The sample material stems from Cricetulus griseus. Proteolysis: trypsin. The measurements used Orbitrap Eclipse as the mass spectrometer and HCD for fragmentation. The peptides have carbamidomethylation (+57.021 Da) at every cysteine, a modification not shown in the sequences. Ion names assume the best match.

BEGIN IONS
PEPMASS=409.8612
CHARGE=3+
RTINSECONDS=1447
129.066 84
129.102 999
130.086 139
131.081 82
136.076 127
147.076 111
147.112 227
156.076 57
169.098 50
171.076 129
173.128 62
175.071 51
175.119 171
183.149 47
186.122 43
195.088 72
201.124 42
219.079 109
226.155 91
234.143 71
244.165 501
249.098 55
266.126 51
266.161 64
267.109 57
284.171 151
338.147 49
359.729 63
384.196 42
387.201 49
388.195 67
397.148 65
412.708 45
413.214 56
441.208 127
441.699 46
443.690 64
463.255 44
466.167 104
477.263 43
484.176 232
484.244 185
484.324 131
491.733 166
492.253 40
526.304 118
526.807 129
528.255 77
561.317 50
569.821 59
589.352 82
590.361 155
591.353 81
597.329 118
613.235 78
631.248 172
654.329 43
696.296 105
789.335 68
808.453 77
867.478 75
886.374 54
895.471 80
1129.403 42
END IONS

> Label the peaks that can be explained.
mz,ion
147.112,y1 +K
284.171,y2 +H
413.214,y3 +E
484.244,y4 +A
597.329,y5 +L
195.088,b2 +HG
397.148,b4 +SD
484.176,b5 +S
631.248,b6 +F
129.102,y1-H2O
130.086,y1-NH3
266.161,y2-H2O
466.167,b5-H2O
613.235,b6-H2O
338.147,int(AEH)

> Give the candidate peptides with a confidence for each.
#1 HGSDSFLAEHK: 0.99

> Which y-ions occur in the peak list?
y1, y2, y3, y4 and y5.

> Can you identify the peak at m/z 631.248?
The signal at m/z 631.248 corresponds to b6, namely the first 6 residues (HGSDSF), charge 1+.

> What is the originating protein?
peptidylprolyl isomerase (Fkbp3, A0A8C2MYU6), residues 32 to 42.

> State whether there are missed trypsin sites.
There are none.